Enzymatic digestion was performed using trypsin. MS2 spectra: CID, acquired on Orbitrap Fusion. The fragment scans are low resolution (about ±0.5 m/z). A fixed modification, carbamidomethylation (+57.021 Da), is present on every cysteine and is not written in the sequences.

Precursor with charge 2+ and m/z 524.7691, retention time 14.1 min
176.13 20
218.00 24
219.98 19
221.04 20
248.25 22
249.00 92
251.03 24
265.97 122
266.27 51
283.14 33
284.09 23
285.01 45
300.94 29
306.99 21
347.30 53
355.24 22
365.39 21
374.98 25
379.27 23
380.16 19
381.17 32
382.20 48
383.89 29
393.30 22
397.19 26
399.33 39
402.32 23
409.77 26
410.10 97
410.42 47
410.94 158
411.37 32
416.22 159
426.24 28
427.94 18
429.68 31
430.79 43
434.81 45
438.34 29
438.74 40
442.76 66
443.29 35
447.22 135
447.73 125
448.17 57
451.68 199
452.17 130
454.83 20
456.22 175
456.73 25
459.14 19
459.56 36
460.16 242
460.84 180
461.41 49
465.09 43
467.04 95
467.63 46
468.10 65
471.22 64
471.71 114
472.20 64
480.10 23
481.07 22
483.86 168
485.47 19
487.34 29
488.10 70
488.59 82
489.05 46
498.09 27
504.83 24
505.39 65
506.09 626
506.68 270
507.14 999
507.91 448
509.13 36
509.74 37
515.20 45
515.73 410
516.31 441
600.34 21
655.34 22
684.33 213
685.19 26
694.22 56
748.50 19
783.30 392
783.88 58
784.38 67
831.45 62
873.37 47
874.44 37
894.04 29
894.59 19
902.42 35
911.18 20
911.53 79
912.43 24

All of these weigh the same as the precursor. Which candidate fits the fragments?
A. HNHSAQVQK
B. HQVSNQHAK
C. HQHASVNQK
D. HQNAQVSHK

B - HQVSNQHAK.

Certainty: 99%
Fragment annotation: b2-17 249.00; b2 265.97; y3 355.24; b7^2 416.22; y8-18^2 447.22; b8^2 451.68; b4 452.17; y8^2 456.22; parent-18^2 515.73; y6 684.33; y6 M+1 685.19; b6 694.22; y7 783.30; b7 831.45; b8 902.42